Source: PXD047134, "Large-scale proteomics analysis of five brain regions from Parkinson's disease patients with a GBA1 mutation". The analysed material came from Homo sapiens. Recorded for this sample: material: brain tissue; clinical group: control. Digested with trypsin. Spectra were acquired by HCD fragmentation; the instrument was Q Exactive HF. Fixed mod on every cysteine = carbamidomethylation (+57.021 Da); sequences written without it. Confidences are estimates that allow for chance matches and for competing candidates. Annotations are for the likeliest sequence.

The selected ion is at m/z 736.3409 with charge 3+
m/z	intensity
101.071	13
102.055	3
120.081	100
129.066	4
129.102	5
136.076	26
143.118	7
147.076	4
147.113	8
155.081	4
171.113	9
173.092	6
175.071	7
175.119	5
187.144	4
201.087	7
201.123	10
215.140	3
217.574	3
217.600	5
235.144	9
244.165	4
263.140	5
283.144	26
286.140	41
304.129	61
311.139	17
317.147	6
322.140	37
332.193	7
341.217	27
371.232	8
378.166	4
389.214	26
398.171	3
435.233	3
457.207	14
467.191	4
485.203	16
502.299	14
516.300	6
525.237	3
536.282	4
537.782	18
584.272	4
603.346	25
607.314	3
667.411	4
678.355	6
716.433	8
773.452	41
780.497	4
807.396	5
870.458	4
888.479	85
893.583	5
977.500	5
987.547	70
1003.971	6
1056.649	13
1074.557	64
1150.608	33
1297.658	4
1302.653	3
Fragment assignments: -
Plausible peptides: none found
Observed mass: 2206.001 Da